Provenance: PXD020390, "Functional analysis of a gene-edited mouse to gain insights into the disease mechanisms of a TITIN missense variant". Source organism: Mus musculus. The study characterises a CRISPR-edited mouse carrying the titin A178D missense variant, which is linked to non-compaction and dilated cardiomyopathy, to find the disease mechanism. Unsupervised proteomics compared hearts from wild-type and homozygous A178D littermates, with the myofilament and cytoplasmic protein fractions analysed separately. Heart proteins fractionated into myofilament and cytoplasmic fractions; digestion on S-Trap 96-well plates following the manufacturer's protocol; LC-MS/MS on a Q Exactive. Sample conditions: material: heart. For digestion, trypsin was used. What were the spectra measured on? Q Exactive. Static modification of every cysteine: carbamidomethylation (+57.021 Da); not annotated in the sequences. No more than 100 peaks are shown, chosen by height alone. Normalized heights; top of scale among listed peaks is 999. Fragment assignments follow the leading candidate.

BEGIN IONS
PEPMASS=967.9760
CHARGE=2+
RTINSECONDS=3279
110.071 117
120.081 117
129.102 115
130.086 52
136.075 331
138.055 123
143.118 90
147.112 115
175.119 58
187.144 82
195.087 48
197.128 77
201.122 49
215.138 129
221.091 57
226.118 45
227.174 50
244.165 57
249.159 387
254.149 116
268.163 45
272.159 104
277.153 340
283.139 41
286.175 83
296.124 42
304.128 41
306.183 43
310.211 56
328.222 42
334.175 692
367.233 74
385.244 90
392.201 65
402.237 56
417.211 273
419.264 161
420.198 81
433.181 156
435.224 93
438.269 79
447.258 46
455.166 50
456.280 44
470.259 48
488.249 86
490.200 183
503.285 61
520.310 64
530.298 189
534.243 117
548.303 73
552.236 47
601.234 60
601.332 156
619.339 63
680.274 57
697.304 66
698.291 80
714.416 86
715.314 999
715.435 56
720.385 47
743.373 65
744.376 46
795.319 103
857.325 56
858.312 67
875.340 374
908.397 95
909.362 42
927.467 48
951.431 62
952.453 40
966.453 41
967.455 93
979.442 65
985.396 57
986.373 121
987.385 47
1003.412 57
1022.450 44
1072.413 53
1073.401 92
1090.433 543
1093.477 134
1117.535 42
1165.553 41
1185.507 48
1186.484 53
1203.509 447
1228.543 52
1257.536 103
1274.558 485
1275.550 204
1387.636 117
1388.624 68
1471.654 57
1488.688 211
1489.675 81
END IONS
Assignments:
| m/z | ion |
|---|---|
| 110.071 | immonium H |
| 136.075 | immonium Y |
| 187.144 | internal IT-CO |
| 195.087 | internal GH |
| 197.128 | internal IT-H2O |
| 201.122 | internal LS |
| 215.138 | internal IT |
| 221.091 | internal YG |
| 226.118 | internal PQ |
| 249.159 | a2 |
| 254.149 | internal GIT-H2O |
| 268.163 | internal TIA-H2O |
| 272.159 | internal GIT |
| 277.153 | b2 |
| 283.139 | internal PQG |
| 286.175 | internal TIA |
| 296.124 | y2 |
| 306.183 | a3 |
| 310.211 | internal ITI-H2O |
| 328.222 | internal ITI |
| 334.175 | b3 |
| 385.244 | internal GITI |
| 419.264 | a4 |
| 420.198 | internal PQGH |
| 433.181 | y3 |
| 435.224 | internal YGIT |
| 447.258 | b4 |
| 490.200 | y4 |
| 520.310 | a5 |
| 530.298 | b5-H2O |
| 534.243 | internal PQGHN |
| 548.303 | b5 |
| 601.234 | y5-NH3 |
| 698.291 | y6-NH3 |
| 714.416 | b7-H2O |
| 715.314 | y6 |
| 858.312 | y7-NH3 |
| 875.340 | y7 |
| 986.373 | y8-NH3 |
| 987.385 | y8-NH3 isotope |
| 1003.412 | y8 |
| 1072.413 | y9-H2O |
| 1073.401 | y9-NH3 |
| 1090.433 | y9 |
| 1185.507 | y10-H2O |
| 1186.484 | y10-NH3 |
| 1203.509 | y10 |
| 1257.536 | y11-NH3 |
| 1274.558 | y11 |
| 1387.636 | y12 |
| 1471.654 | y13-NH3 |
| 1488.688 | y13 |
ID: LYGITIALSQCPQGHNY - confident, 99%
Modifications: only the fixed ones
Calculated monoisotopic mass: 1933.9356 Da
Matched intensity: 70%
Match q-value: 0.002
Neutral mass: 1933.937 Da